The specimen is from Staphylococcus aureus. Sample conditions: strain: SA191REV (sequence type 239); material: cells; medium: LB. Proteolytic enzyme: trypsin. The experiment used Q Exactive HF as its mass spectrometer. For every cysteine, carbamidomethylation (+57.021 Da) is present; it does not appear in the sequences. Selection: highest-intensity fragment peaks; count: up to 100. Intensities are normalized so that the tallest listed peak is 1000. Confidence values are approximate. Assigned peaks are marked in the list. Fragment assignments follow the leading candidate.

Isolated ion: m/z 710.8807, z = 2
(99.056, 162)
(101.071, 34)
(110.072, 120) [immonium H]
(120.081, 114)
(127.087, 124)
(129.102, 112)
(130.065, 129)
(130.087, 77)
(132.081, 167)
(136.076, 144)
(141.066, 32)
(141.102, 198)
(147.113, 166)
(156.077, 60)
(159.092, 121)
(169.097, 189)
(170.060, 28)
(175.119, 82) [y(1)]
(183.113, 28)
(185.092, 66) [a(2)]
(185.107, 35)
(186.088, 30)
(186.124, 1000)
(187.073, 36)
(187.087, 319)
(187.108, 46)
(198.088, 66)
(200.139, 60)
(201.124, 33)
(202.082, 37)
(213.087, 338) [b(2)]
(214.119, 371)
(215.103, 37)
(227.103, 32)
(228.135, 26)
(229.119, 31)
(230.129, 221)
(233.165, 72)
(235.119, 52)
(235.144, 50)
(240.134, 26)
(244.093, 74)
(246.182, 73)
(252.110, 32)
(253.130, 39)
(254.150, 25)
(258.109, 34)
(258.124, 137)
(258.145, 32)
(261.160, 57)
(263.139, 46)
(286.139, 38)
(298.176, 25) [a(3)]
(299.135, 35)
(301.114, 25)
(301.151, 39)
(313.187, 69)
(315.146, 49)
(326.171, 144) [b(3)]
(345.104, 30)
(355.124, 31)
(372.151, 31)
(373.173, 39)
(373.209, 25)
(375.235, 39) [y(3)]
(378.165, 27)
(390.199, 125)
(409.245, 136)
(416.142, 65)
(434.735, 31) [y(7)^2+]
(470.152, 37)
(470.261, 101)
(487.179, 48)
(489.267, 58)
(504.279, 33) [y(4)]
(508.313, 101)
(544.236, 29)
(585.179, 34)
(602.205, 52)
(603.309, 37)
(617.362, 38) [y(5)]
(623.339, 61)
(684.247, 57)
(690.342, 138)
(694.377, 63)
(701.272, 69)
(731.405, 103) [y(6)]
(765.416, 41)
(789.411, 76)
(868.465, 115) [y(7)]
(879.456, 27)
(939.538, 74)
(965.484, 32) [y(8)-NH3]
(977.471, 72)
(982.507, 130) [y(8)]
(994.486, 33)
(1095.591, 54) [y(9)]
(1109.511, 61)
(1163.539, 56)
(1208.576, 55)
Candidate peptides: {"PDILNHNIETVR": "near certain, 99%"}
Molecular formula: C61H101N19O20
Neutral mass: 1419.747 Da
Order not fixed by the main ion series: P1-D2, T10-V11